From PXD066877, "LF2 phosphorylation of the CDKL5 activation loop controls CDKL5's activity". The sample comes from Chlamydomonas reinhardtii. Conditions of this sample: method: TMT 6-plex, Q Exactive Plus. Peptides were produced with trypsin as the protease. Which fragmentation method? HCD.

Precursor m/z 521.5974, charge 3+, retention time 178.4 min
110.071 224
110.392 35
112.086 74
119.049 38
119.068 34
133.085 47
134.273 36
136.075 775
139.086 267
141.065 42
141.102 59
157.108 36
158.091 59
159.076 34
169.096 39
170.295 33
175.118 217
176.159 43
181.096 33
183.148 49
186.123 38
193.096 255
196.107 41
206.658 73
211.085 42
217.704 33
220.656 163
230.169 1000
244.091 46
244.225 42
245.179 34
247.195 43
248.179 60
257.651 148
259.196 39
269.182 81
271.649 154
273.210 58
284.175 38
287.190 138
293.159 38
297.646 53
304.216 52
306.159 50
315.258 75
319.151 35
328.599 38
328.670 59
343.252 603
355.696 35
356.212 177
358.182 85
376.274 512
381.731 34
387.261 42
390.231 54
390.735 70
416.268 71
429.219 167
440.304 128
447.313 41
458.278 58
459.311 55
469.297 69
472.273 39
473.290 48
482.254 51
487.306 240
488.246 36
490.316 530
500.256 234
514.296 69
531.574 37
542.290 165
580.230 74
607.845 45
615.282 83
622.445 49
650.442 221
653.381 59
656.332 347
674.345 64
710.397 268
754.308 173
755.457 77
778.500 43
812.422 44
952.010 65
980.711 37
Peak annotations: {"y1 +K(tmt)": 376.274, "y2 +N": 490.316, "y3 +Y": 653.381, "y4 +G": 710.397, "b1 +(tmt)-G": 287.190, "b4 +S(ph)WN": 754.308, "y2-NH3": 473.290, "b2-H3PO4": 356.212, "b3-H3PO4": 542.290, "b4-H3PO4": 656.332, "b6-H3PO4": 812.422, "a1": 259.196, "Imm-Y": 136.075, "cleaved tag": 230.169}
Candidates, best first:
- (tmt)-GS(ph)WNVGYNK(tmt) [0.99]
Elemental formula: C62[13C]8H106N15[15N]2O21P
Monoisotopic mass: 1561.7696 Da
Precursor mass error: +0.5 ppm
Taxon: Chlamydomonas reinhardtii
Order not fixed by the main ion series: S2-N4